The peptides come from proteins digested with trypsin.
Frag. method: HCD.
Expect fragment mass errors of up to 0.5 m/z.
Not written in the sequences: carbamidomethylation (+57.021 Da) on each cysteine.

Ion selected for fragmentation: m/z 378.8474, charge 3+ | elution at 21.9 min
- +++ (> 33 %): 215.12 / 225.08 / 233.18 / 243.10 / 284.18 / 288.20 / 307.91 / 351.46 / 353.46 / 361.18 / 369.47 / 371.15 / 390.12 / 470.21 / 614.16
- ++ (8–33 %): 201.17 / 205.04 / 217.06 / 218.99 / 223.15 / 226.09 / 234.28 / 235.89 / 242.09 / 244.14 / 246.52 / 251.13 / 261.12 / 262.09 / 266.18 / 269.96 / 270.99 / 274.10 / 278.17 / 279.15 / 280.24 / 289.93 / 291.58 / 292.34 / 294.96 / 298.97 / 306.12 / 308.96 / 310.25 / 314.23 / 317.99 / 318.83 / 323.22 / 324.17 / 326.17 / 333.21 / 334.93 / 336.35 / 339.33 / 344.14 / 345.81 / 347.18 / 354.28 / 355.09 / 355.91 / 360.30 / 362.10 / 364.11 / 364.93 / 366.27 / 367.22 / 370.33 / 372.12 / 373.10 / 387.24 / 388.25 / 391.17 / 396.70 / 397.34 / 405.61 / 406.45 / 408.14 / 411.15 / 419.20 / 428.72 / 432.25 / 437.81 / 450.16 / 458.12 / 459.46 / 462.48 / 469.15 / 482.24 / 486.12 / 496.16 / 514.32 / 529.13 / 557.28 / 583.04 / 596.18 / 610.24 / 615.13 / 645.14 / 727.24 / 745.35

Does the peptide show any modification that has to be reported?
Yes, modified as follows: oxidation on M3.

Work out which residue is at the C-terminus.
Lysine (K).

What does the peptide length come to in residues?
Number of residues: 10.

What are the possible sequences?
EMM[+15.9949]LGSVSHK
Conf.: 0.98
Not ruled out: none

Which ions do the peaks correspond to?
y7^3+ or b2-H2O = 243.10, y2 = 284.18, y6^2+ = 307.91, b6^2+ = 333.21, y3 = 371.15, y3 13C = 372.12, b3 = 408.14, y8^2+ = 437.81, y4 = 470.21, y5 = 557.28, y6 = 614.16, y6 13C = 615.13

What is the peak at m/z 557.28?
Identity of m/z 557.28: y5 - the last 5 residues (SVSHK), charge 1+.